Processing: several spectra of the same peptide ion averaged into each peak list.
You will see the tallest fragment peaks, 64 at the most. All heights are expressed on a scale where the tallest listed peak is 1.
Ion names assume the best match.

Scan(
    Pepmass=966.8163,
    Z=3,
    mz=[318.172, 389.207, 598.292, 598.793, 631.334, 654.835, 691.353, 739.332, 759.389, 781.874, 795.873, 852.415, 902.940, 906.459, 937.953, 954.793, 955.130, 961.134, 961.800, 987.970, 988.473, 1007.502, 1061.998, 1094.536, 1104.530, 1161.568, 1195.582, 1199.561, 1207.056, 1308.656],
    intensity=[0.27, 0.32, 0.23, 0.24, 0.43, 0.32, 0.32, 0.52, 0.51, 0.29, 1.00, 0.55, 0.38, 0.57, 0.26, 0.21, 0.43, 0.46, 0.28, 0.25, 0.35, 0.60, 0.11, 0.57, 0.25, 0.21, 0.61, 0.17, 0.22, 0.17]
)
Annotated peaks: 318.172 y3 +GNK, 389.207 y4 +A, 631.334 y6 +EI, 759.389 y7 +Q, 906.459 y8 +F, 1094.536 y10 +ST, 1195.582 y11 +T, 598.292 y11++, 1308.656 y12 +I, 654.835 y12++, 1104.530 y20++, 691.353 b6, 739.332 b13++, 795.873 b14++ +I, 852.415 b15++ +I, 902.940 b16++ +T, 937.953 b17-NH3++, 987.970 b18-H2O++, 988.473 b18-NH3++, 1061.998 b19-NH3++, 961.134 precursor-NH3+++, 598.793 y11++ M+1
Likeliest peptide: FTTDLIAMNHADFIITSTFQEIAGNK
Posterior probability: 0.90
Modified residues: none | Calculated monoisotopic mass: 2897.4269 Da | Intensity explained: 78% | Protein: Sucrose synthase 2 (SUS1, P49036) | Position in protein: 468-493 | Organism: Zea mays | Residues whose order the peaks leave open: F1-I6, A7-F13, S17-T18, E21-I22, G24-K26

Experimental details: The sample was sourced from Zea mays. Fragmentation type: CID.